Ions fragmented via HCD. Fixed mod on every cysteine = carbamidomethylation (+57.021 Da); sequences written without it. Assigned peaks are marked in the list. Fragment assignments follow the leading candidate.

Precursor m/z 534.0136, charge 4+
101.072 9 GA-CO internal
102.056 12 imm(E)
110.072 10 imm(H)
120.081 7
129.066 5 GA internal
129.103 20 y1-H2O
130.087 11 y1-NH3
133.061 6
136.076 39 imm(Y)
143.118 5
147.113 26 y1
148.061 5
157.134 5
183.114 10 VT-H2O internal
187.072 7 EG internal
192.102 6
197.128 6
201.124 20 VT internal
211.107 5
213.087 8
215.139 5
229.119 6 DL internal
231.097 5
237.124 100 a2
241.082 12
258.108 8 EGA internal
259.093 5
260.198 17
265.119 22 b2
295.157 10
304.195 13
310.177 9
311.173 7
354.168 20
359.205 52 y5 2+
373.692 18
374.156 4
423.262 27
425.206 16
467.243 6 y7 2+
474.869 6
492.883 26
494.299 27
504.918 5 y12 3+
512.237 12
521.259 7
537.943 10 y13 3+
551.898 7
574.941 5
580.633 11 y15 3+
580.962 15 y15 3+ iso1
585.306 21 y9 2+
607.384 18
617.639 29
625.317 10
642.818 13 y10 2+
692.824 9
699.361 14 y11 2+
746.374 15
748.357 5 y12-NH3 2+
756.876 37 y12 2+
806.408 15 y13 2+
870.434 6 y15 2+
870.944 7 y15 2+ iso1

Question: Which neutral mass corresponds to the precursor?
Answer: Using (m/z − 1.00728) × 4, the mass is 2132.025 Da.

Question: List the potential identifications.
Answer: TYEGAVDLDHVTDERERK
Probability: 0.99

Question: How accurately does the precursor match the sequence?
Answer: The calculated value is m/z 534.0106, and the resulting error is +5.6 ppm.

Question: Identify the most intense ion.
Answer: Peak at m/z 237.124, assigned a2: the first 2 residues (TY), charge 1+, minus CO.

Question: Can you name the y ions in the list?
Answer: y1, y5, y7, y9, y10, y11, y12, y13 and y15.

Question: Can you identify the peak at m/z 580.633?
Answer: m/z 580.633 is y15 3+: the last 15 residues (GAVDLDHVTDERERK), charge 3+.